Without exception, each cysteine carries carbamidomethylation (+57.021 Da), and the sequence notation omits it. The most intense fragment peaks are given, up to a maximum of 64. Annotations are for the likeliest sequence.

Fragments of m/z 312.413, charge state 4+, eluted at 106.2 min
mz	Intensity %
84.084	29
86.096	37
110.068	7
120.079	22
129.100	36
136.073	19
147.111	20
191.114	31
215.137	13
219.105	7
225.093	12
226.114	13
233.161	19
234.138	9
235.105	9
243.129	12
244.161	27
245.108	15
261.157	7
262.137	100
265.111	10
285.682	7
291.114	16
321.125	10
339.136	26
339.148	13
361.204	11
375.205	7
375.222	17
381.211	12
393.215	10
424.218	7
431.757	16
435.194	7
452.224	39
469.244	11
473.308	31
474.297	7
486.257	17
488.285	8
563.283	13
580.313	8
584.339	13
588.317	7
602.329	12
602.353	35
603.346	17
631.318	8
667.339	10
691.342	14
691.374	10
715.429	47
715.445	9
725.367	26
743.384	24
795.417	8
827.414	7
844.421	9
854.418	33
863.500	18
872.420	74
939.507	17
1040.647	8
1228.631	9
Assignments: 147.111 = y1 +K | 262.137 = y2 +D | 375.222 = y3 +L | 667.339 = y5 +YE | 795.417 = y6 +K | 225.093 = b2 +HS | 339.136 = b3 +N | 452.224 = b4 +I | 580.313 = b5 +K | 743.384 = b6 +Y | 872.420 = b7 +E | 129.100 = y1-H2O | 245.108 = y2-NH3 | 486.257 = y4-H2O | 321.125 = b3-H2O | 435.194 = b4-NH3 | 563.283 = b5-NH3 | 725.367 = b6-H2O | 854.418 = b7-H2O | 844.421 = a7 | 86.096 = imm. L/I | 110.068 = imm. H | 136.073 = imm. Y
Peptide call: HSNIKYELDK
Chance of being right: 0.99
Elemental formula: C55H87N15O18 | Monoisotopic mass: 1245.6354 Da | Intensity explained: 49% | Bond coverage: 8 of 9 | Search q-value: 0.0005 | Source protein: Inorganic pyrophosphatase (ppa, P56153) | Residues: 24-33 | Order not fixed by the main ion series: H1-S2

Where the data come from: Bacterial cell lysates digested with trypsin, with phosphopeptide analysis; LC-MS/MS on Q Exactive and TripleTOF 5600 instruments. Recorded for this sample: organism: Helicobacter pylori. Protein cleavage by trypsin.